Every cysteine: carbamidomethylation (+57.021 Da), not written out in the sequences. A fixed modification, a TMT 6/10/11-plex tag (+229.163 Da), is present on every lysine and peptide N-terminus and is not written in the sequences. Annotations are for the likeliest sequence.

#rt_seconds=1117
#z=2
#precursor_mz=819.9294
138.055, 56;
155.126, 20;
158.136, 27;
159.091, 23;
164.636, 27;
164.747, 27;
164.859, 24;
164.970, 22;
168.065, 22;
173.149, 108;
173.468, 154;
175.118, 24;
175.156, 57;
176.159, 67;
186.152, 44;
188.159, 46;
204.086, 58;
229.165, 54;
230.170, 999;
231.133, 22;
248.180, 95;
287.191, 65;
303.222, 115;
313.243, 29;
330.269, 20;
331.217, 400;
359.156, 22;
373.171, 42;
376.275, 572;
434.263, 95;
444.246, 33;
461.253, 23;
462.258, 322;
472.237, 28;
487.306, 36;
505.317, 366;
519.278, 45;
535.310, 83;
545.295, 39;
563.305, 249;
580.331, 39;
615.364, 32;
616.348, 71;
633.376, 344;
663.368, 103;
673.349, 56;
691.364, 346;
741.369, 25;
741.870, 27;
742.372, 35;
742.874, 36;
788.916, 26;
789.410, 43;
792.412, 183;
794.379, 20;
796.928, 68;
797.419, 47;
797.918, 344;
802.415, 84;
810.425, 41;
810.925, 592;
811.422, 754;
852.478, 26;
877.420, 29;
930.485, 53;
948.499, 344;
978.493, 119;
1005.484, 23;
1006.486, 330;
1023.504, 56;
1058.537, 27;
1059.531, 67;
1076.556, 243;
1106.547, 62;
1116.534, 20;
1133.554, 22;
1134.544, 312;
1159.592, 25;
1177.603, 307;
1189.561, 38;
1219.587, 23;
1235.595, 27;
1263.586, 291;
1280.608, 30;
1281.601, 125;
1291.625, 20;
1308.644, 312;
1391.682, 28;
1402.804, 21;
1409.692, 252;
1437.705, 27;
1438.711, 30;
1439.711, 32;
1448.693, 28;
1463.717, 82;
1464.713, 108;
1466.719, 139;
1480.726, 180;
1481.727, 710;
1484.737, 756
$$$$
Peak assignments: 159.09 Imm-W, 230.17 cleaved tag, 303.22 a1+, 331.22 b1+, 359.16 int TQE, 376.28 y1+, 434.26 a2+, 444.25 b2-H2O+, 462.26 b2+, 487.31 y2-H2O+, 505.32 y2+, 535.31 a3+, 545.30 b3-H2O+, 563.31 b3+, 615.36 y3-H2O+, 616.35 y3-NH3+, 633.38 y3+, 663.37 a4+, 673.35 b4-H2O+, 691.36 b4+, 810.93 p-H2O++, 811.42 p-NH3++, 930.49 y5-H2O+, 948.50 y5+, 978.49 a6+, 1006.49 b6+, 1058.54 y6-H2O+, 1059.53 y6-NH3+, 1076.56 y6+, 1106.55 a7+, 1116.53 b7-H2O+, 1134.54 b7+, 1159.59 y7-H2O+, 1177.60 y7+, 1235.60 a8+, 1263.59 b8+, 1291.63 y8-NH3+, 1308.64 y8+
Candidate: TMTQEWQEK (99%)
Mods: only the fixed ones
Calculated mass: 1637.8489 Da
Precursor mass error: -2.8 ppm
Intensity explained: 62%
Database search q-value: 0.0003
Neutral mass: 1637.844 Da

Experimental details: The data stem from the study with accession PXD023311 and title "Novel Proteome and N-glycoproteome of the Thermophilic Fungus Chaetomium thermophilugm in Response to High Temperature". Origin (species): Thermochaetoides thermophila. The sample: strain: CGMCC 3.17990; material: mycelium; medium: CCM medium; time: 3 days growth; temperature: 30, 50 and 55 °C mixed in one TMT set; fraction: 13. Digest: trypsin. Instrument: Q Exactive Plus, HCD.